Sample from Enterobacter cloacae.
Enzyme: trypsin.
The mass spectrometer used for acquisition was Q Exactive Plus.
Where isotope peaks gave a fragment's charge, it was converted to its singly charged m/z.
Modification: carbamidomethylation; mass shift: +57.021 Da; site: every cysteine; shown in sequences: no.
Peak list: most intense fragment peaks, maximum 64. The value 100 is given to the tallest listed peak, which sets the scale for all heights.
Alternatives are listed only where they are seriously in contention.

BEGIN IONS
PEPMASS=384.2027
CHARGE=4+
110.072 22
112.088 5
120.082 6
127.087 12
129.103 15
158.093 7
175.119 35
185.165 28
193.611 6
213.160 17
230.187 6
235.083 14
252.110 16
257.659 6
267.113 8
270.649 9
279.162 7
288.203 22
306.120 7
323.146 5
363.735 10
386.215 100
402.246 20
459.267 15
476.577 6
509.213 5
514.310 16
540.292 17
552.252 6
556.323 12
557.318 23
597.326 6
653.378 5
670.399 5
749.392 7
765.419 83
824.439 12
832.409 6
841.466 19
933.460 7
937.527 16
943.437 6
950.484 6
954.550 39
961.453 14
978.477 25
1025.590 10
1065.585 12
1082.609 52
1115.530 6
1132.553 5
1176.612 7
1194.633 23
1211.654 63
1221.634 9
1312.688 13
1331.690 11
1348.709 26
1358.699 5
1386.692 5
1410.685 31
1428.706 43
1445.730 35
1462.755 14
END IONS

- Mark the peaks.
  y1 +R = 175.12 | y2 +L = 288.20 | y3 +N = 402.25 | y4 +G = 459.27 | y5 +P = 556.32 | y7 +RE = 841.47 | y8 +I = 954.55 | y9 +A = 1025.59 | y10 +G = 1082.61 | y11 +E = 1211.65 | y12 +H = 1348.71 | y13 +N = 1462.76 | b3 +ANH = 323.15 | b5 +EG = 509.21 | b9 = 978.48 | b11 +PG = 1132.55 | y7-NH3 = 824.44 | y8-NH3 = 937.53 | y10-NH3 = 1065.59 | y11-NH3 = 1194.63 | y11-H2O²⁺ = 597.33 | y12-NH3 = 1331.69 | y13-NH3 = 1445.73 | b3-NH3 = 306.12 | b8-NH3 = 832.41 | b9-NH3 = 961.45 | b11-NH3 = 1115.53 | a2 = 158.09 | a9 = 950.48 | internal-NH = 252.11 | immonium H = 110.07 | immonium R-NH3 = 112.09

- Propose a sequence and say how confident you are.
  ANHEGAIREPGNLR, 0.99

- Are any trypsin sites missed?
  Cleavage was missed after R8, for a total of 1.

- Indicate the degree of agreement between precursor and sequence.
  Referenced to the computed m/z of 384.2025, the error is +0.6 ppm.